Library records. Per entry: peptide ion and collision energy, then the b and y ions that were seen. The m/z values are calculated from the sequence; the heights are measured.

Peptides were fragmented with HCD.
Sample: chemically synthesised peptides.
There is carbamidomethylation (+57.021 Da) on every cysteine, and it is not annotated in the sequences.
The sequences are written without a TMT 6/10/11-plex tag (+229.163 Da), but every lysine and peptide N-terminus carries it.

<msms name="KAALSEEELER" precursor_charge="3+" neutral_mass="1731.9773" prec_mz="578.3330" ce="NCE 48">
<mz_array>175.119 294.218 304.162 329.736 365.255 417.246 421.797 465.313 529.834 546.288 587.428 594.355 658.465 658.877 675.331 729.502 804.373 842.586 891.405 929.618 1004.490 1058.661 1075.527 1146.564</mz_array>
<intensity_array>1.000 0.270 0.090 0.350 0.470 0.240 0.260 0.280 0.330 0.130 0.070 0.200 0.050 0.050 0.100 0.040 0.030 0.020 0.080 0.020 0.030 0.020 0.030 0.050</intensity_array>
<assignment>"y1+" "b1++" "y2+" "b2++" "b3++" "y3+" "b4++" "b5++" "b6++" "y4+" "b1+" "b7++" "b2+" "b8++" "y5+" "b3+" "y6+" "b4+" "y7+" "b5+" "y8+" "b6+" "y9+" "y10+"</assignment>
</msms>

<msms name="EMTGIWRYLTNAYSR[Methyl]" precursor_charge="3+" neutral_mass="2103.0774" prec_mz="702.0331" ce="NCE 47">
<mz_array>189.135 276.167 359.213 439.230 490.253 510.267 552.297 591.301 624.310 648.322 690.371 725.358 740.895 761.406 797.916 833.435 838.442 947.486 1001.505</mz_array>
<intensity_array>0.830 0.100 0.480 0.100 0.270 0.100 0.110 0.300 0.140 1.000 0.030 0.260 0.040 0.450 0.160 0.040 0.180 0.050 0.170</intensity_array>
<assignment>"y1+" "y2+" "b1+" "y3+" "b2+" "y4+" "b7++" "b3+" "y5+" "b4+" "b9++" "y6+" "b10++" "b5+" "b11++" "b12++" "y7+" "b6+" "y8+"</assignment>
</msms>

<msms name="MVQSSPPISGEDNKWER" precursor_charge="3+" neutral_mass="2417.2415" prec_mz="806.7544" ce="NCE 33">
<mz_array>175.119 361.211 460.279 481.274 538.788 588.338 675.370 762.402 780.404 828.931 872.447 915.963 961.542 965.011 979.992 1029.526 1122.572 1262.633 1349.665 1457.714 1559.802 1656.854</mz_array>
<intensity_array>0.414 0.448 0.345 0.816 0.207 0.299 0.368 0.793 0.218 1.000 0.184 0.149 0.069 0.080 0.161 0.253 0.276 0.080 0.184 0.149 0.069 0.080</intensity_array>
<assignment>"y1+" "b1+" "b2+" "y5++" "y6++" "b3+" "b4+" "b5+" "y11++" "y12++" "y13++" "y14++" "y5+" "b14++" "y15++" "y16++" "b16++" "y8+" "y9+" "b12+" "y11+" "y12+"</assignment>
</msms>

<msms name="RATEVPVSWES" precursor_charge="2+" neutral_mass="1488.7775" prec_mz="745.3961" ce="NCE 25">
<mz_array>235.092 393.737 421.172 442.264 491.798 508.204 535.314 628.353 687.399 692.875 704.325 786.467 803.393 982.588 1069.620 1255.700</mz_array>
<intensity_array>0.040 0.020 0.050 0.030 0.110 0.020 0.140 0.240 0.070 1.000 0.200 0.230 0.030 0.120 0.110 0.030</intensity_array>
<assignment>"y2+" "b5++" "y3+" "b6++" "b7++" "y4+" "b8++" "b9++" "b4+" "b10++" "y6+" "b5+" "y7+" "b7+" "b8+" "b9+"</assignment>
</msms>

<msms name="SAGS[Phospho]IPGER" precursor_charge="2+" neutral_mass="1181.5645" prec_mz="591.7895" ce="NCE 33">
<mz_array>175.119 317.202 388.239 445.261 458.236 571.320 1008.460</mz_array>
<intensity_array>1.000 0.040 0.070 0.040 0.390 0.260 0.090</intensity_array>
<assignment>"y1+" "b1+" "b2+" "b3+" "y4+" "y5+" "b8+"</assignment>
</msms>

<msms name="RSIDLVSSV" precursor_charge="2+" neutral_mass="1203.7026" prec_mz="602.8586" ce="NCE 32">
<mz_array>118.086 205.118 292.150 351.211 386.271 391.219 407.753 457.287 500.803 504.303 544.319 586.387 701.414 814.498 913.567 1000.599 1087.631</mz_array>
<intensity_array>0.090 0.340 0.140 1.000 0.020 0.030 0.330 0.670 0.560 0.020 0.420 0.020 0.200 0.170 0.260 0.110 0.030</intensity_array>
<assignment>"y1+" "y2+" "y3+" "b4++" "b1+" "y4+" "b5++" "b6++" "b7++" "y5+" "b8++" "b3+" "b4+" "b5+" "b6+" "b7+" "b8+"</assignment>
</msms>

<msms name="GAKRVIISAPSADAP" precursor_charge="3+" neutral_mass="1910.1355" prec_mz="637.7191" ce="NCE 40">
<mz_array>116.071 187.108 287.192 542.374 598.916 642.432 677.950 726.477 769.993 805.511 863.025 898.543</mz_array>
<intensity_array>0.840 0.160 0.080 0.100 0.090 0.310 0.420 0.070 0.200 0.100 1.000 0.050</intensity_array>
<assignment>"y1+" "y2+" "b1+" "b6++" "b7++" "b8++" "b9++" "b10++" "b11++" "b12++" "b13++" "b14++"</assignment>
</msms>

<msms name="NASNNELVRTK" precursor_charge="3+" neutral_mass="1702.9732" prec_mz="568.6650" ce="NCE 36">
<mz_array>317.216 344.213 366.750 376.276 415.250 423.292 477.323 487.813 502.282 544.835 601.856 614.336 645.372 680.891 730.368 859.411 972.495</mz_array>
<intensity_array>0.080 0.330 0.060 0.560 0.200 1.000 0.730 0.060 0.190 0.110 0.100 0.180 0.280 0.460 0.450 0.650 0.120</intensity_array>
<assignment>"y3++" "b1+" "y4++" "y1+" "b2+" "y5++" "y2+" "y6++" "b3+" "y7++" "y8++" "b9++" "y9++" "y10++" "b5+" "b6+" "b7+"</assignment>
</msms>

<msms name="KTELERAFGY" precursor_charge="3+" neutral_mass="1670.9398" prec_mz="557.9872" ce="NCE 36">
<mz_array>182.081 239.103 294.218 344.742 409.263 465.805 530.326 613.309 742.352 855.436 984.479 1085.526</mz_array>
<intensity_array>0.500 0.667 0.333 0.167 0.833 0.500 1.000 0.333 0.167 0.667 0.333 0.500</intensity_array>
<assignment>"y1+" "y2+" "b1++" "b2++" "b3++" "b4++" "b5++" "y5+" "y6+" "y7+" "y8+" "y9+"</assignment>
</msms>

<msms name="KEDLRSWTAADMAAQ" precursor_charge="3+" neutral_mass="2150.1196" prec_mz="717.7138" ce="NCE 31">
<mz_array>147.076 218.114 289.151 358.739 416.252 550.845 587.428 687.401 737.925 773.443 808.962 831.498 866.475 931.995 967.514 1003.032 1320.636</mz_array>
<intensity_array>0.777 0.457 0.043 0.011 0.128 0.032 0.021 0.021 0.032 0.053 0.106 0.170 1.000 0.521 0.681 0.372 0.011</intensity_array>
<assignment>"y1+" "y2+" "y3+" "b2++" "b3++" "b5++" "b1+" "b7++" "b8++" "b9++" "b10++" "b3+" "b11++" "b12++" "b13++" "b14++" "y12+"</assignment>
</msms>

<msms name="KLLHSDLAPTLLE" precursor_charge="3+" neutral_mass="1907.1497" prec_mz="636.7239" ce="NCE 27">
<mz_array>148.060 261.145 374.229 475.831 572.329 576.861 633.403 668.921 717.448 767.971 824.514 881.056 1336.835</mz_array>
<intensity_array>0.140 0.360 0.030 0.020 0.080 0.100 0.150 1.000 0.030 0.580 0.510 0.050 0.020</intensity_array>
<assignment>"y1+" "y2+" "y3+" "b4++" "y5+" "b6++" "b7++" "b8++" "b9++" "b10++" "b11++" "b12++" "b8+"</assignment>
</msms>